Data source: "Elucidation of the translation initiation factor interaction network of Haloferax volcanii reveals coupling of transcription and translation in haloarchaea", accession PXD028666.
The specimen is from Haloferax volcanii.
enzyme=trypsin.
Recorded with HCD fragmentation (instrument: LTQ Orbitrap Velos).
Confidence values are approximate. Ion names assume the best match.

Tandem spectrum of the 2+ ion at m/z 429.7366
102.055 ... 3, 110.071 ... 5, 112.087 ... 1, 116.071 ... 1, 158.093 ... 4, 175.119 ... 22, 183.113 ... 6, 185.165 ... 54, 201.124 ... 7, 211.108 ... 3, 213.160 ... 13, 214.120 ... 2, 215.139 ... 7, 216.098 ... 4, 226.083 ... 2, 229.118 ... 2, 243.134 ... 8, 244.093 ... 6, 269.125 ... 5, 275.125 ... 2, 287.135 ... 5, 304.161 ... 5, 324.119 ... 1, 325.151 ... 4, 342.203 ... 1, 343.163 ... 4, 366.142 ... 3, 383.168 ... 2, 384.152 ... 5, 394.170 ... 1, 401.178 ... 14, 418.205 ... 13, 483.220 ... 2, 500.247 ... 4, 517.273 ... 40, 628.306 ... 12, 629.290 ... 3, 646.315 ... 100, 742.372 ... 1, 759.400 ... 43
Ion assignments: 175.119: y1 +R, 304.161: y2 +E, 418.205: y3 +N, 517.273: y4 +V, 646.315: y5 +E, 759.400: y6 +L, 213.160: b2 +VL, 342.203: b3 +E, 158.093: y1-NH3, 287.135: y2-NH3, 401.178: y3-NH3, 500.247: y4-NH3, 628.306: y5-H2O, 629.290: y5-NH3, 742.372: y6-NH3, 185.165: a2, 201.124: internal-EV-CO, 211.108: internal-EV-H2O, 214.120: internal-VN, 215.139: internal-LE-CO, 216.098: internal-NE-CO, 226.083: internal-NE-H2O, 229.118: internal-EV, 243.134: internal-LE, 244.093: internal-NE, 325.151: internal-EVN-H2O, 343.163: internal-EVN, 102.055: Imm-E, 112.087: Imm-R-NH3
Proposed peptide: VLEVNER 99%
PTMs: none
Molecular formula: C36H63N11O13
Calculated monoisotopic mass: 857.4607 Da
Bonds covered: 6 of 6
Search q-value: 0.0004